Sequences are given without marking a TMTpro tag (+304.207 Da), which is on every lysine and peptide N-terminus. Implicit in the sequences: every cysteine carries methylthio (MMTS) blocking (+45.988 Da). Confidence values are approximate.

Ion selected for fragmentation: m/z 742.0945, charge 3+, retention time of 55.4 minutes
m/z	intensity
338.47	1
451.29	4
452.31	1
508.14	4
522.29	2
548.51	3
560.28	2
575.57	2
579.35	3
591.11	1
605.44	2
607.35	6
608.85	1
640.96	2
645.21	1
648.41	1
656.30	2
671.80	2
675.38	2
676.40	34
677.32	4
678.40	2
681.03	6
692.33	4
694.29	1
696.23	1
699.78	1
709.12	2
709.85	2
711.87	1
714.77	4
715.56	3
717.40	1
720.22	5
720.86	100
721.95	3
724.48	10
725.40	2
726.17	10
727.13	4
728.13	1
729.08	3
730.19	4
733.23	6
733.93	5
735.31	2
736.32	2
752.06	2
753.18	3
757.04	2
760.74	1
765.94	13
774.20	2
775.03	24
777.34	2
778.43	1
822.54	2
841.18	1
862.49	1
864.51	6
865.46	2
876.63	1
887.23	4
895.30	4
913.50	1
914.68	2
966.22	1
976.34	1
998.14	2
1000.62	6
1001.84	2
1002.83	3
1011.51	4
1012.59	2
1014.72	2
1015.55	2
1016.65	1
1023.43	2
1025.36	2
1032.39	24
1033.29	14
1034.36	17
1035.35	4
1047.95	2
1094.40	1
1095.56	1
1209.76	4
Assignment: M(ox)KMPTFSTPGAK
ID confidence: about even
Other contenders: MKM(ox)PTFSTPGAK - about even
Same sequence; the site is what is uncertain.
Protein: Neuroblast differentiation-associated protein AHNAK (AHNAK, Q09666)
Residues: 631-642
Identified fragments, assuming the first: y1 (451.29); y2 (522.29); y3 (579.35); y4 (676.40); y5 (777.34); y6 (864.51); y7 (1011.51); y9 (1209.76); y11^2+ (887.23); b5^2+ (607.35); b6^2+ (681.03); b7^2+ (724.48); b8^2+ (775.03); b8-18^2+ (765.94); y4 iso1 (677.32); y5 iso1 (778.43); y6 iso1 (865.46); y7 iso1 (1012.59)

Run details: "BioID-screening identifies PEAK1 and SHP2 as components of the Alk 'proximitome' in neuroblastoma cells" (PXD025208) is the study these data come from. The sample was taken from Homo sapiens. Sample details: strain: neuroblastoma cell line expressing inducible ALK-BirA*; material: cells; extract: streptavidin pull-down of biotinylated proteins. For digestion, trypsin was used. Data were collected with CID fragmentation on Orbitrap Fusion Lumos. Expect fragment mass errors of up to 0.5 m/z.